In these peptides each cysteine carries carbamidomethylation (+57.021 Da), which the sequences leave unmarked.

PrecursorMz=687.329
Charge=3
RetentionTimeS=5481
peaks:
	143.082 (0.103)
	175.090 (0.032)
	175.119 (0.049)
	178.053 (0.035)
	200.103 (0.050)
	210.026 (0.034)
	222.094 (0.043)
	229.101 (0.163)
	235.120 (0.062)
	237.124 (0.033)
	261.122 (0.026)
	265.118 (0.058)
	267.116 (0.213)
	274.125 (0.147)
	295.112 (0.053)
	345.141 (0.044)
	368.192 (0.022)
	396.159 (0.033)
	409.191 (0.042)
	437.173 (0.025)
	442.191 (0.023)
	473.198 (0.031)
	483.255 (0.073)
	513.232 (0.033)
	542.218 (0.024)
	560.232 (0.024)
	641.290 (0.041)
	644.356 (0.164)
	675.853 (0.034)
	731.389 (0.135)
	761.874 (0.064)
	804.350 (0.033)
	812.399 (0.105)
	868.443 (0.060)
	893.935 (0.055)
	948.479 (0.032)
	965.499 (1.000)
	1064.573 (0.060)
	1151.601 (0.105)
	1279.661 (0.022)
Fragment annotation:
175.119,y1 +R
644.356,y5
731.389,y6 +S
868.443,y7 +H
965.499,y8 +P
483.255,y8^2
1064.573,y9 +V
1151.601,y10 +S
1279.661,y11 +Q
675.853,y12^2 +A
761.874,y14^2 +GD
812.399,y15^2 +T
893.935,y16^2 +Y
143.082,b2 +AA
274.125,b3 +M
948.479,y8-NH3
200.103,internal AQ
235.120,internal PH
237.124,internal YT-CO
265.118,internal YT
267.116,internal MY-CO
295.112,internal MY
345.141,internal TGDA
396.159,internal MYT
First choice: AAMYTGDAQSVPHSPLQMR
Assignment confidence: firm
Modifications: none
Monoisotopic mass: 2058.9615 Da
Bonds covered: 13 of 18
Organism: Leishmania tarentolae
Precursor neutral mass: 2058.965 Da

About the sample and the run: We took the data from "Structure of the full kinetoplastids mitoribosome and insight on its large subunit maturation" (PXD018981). The study's record names Leishmania tarentolae and Trypanosoma cruzi cruzi. The protease here was trypsin. Setup: Q Exactive, HCD.